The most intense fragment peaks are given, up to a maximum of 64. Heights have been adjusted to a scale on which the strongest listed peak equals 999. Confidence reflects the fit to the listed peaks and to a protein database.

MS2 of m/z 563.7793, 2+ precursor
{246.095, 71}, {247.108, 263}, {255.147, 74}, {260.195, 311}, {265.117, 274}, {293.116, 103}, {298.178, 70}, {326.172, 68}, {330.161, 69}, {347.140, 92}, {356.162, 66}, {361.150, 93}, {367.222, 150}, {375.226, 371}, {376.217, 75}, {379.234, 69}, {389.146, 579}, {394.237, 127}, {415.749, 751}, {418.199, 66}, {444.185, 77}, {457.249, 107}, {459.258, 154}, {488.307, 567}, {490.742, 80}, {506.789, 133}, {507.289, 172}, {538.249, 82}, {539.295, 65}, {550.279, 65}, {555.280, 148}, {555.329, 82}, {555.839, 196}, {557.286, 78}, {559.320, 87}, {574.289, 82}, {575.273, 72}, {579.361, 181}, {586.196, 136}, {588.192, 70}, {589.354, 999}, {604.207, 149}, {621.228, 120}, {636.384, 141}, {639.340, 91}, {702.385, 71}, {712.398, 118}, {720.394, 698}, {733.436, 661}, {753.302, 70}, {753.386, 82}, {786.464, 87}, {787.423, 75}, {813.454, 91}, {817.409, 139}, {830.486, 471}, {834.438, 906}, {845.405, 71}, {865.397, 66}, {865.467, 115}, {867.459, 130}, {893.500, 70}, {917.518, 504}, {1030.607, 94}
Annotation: 260.195 = y2 +LK; 375.226 = y3 +D; 488.307 = y4 +I; 589.354 = y5 +T; 720.394 = y6 +M; 834.438 = y7 +N; 293.116 = b2 +EY; 702.385 = y6-H2O; 817.409 = y7-NH3; 490.742 = y8-NH3++; 389.146 = b3-H2O; 621.228 = b5-H2O; 265.117 = a2; 347.140 = int NMT
Likeliest peptide: EYNMTIDLK
Conf.: 0.99
Elemental formula: C49H79N11O17S; Precursor mass error: +5.7 ppm; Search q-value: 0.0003; Precursor neutral mass: 1125.544 Da; Order not shown by the fragments: E1-Y2, L8-K9

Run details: The sample was obtained from Phocaeicola dorei CL02T00C15. The study asks how Bacteroides species change Clostridioides difficile toxin expression in mixed biofilms. Proteomics compares Phocaeicola (Bacteroides) dorei biofilms grown alone with biofilms co-cultured with C. difficile, three biological replicates each. Conditions of this sample: strain: CL02T00C15; medium: SAB+ broth. The proteins were cleaved with trypsin. MS instrument: timsTOF Pro.